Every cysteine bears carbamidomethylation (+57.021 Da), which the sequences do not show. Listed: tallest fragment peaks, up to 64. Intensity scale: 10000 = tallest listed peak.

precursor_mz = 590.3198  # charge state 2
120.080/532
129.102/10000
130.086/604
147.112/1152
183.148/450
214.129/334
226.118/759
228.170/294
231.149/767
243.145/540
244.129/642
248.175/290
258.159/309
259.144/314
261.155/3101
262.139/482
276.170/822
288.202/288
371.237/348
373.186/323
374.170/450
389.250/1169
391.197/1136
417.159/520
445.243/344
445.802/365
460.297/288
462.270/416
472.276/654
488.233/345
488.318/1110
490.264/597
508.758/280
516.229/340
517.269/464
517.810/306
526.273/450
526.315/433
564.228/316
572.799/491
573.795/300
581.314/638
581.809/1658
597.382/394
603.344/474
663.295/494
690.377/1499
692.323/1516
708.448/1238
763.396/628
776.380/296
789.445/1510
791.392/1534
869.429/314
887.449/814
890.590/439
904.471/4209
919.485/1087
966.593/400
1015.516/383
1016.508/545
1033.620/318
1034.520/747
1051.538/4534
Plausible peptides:
1. KFDVSDVKNK (confidence 99%)
Mods: none | Monoisotopic mass: 1178.6295 Da | Bonds covered: 9 of 9 | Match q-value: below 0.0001 | Species: Flavobacterium johnsoniae | Measured neutral mass: 1178.625 Da | Order not shown by the fragments: none
Fragment assignments:
- 120.080: immonium F
- 129.102: y1-H2O
- 130.086: y1-NH3
- 147.112: y1
- 228.170: internal-VK
- 243.145: y2-H2O
- 244.129: y2-NH3
- 248.175: a2
- 258.159: b2-H2O
- 259.144: b2-NH3
- 261.155: y2
- 276.170: b2
- 371.237: y3-H2O
- 373.186: b3-H2O
- 374.170: b3-NH3
- 389.250: y3
- 391.197: b3
- 417.159: internal-DVSD
- 462.270: a4
- 488.318: y4
- 490.264: b4
- 508.758: b9-NH3 2+
- 517.269: b9 2+
- 526.273: y9 2+
- 581.314: parent-H2O 2+
- 581.809: parent-NH3 2+
- 603.344: y5
- 690.377: y6
- 692.323: b6
- 763.396: a7
- 789.445: y7
- 791.392: b7
- 887.449: y8-NH3
- 904.471: y8
- 919.485: b8
- 1015.516: b9-H2O
- 1016.508: b9-NH3
- 1034.520: y9-NH3
- 1051.538: y9

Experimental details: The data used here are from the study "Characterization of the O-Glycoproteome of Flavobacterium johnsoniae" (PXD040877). The sample was obtained from Flavobacterium johnsoniae UW101. Proteins were subjected to digestion with trypsin. Run on Orbitrap Fusion Lumos.